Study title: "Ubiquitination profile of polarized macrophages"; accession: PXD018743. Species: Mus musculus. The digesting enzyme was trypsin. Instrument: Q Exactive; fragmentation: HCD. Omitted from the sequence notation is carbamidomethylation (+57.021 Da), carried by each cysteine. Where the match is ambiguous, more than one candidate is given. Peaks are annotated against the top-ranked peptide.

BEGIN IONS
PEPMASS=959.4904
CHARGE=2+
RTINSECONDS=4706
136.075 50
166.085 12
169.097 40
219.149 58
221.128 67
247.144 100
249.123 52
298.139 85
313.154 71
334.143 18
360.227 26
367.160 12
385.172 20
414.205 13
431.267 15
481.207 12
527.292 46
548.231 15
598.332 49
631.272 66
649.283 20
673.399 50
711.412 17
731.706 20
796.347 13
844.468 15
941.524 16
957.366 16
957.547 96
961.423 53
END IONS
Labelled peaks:
m/z 166.09: y1+
m/z 313.15: y2+
m/z 414.21: y3+
m/z 961.42: y8+
m/z 247.14: b2+
m/z 360.23: b3+
m/z 431.27: b4+
m/z 673.40: b5+
m/z 844.47: b7+
m/z 957.55: b8+
m/z 219.15: a2+
m/z 169.10: int. PA
m/z 221.13: int. TF-CO
m/z 249.12: int. TF
m/z 298.14: int. PAE
m/z 385.17: int. PAES
m/z 527.29: int. K[GG]GNI
m/z 548.23: int. PAESY
m/z 649.28: int. PAESYT
m/z 136.08: imm(Y)
Possible peptides:
- VFLAK[GG]GNIPAESYTFF [0.99]
Modifications: a diglycine remnant of ubiquitin on K5 | Elemental formula: C92H132N20O25 | Mass error: -0.5 ppm | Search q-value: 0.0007 | From protein: 26S proteasome non-ATPase regulatory subunit 8 (Psmd8, Q9CX56) | Protein positions: 247-262 | Taxon: Mus musculus | Precursor neutral mass: 1916.966 Da | Cleavage: one end was not made by the enzyme | Residues the ladder does not order: V1-F2, G6-N7, P9-Y13